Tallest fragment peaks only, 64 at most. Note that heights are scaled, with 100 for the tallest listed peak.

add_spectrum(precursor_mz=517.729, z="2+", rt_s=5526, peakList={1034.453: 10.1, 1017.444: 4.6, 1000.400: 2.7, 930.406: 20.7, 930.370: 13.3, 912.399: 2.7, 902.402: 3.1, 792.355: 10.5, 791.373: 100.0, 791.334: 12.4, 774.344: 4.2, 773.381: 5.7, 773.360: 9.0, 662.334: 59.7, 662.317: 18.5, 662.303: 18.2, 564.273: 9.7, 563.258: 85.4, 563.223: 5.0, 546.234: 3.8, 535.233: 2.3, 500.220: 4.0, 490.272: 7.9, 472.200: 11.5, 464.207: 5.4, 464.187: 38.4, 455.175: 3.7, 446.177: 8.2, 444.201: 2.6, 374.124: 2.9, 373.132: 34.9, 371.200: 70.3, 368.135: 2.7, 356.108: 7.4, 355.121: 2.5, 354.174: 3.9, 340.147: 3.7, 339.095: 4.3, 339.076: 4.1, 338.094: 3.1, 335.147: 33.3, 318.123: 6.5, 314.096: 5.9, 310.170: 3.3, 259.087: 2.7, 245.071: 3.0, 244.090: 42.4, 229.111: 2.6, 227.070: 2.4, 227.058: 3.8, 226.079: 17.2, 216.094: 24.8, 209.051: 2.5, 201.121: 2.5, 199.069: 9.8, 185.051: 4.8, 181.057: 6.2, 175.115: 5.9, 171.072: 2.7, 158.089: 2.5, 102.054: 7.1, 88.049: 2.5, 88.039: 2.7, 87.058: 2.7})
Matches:
1. NEEVVEC[+57.0215]R	very strong
Chemical formula: C40H67N13O17S | Monoisotopic mass: 1033.4499 Da | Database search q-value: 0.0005 | Precursor neutral mass: 1033.443 Da
Fragment matches:
* 175.115 = y1
* 335.147 = y2
* 464.187 = y3
* 563.258 = y4
* 662.334 = y5
* 791.373 = y6
* 244.090 = b2
* 373.132 = b3
* 472.200 = b4
* 158.089 = y1-NH3
* 318.123 = y2-NH3
* 446.177 = y3-H2O
* 546.234 = y4-NH3
* 773.360 = y6-H2O
* 774.344 = y6-NH3
* 902.402 = y7-H2O
* 226.079 = b2-H2O
* 355.121 = b3-H2O
* 356.108 = b3-NH3
* 455.175 = b4-NH3
* 216.094 = a2
* 1034.453 = precursor
* 102.054 = imm. E

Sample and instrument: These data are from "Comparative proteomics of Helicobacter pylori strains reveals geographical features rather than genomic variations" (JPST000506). Digestion of the proteins employed trypsin.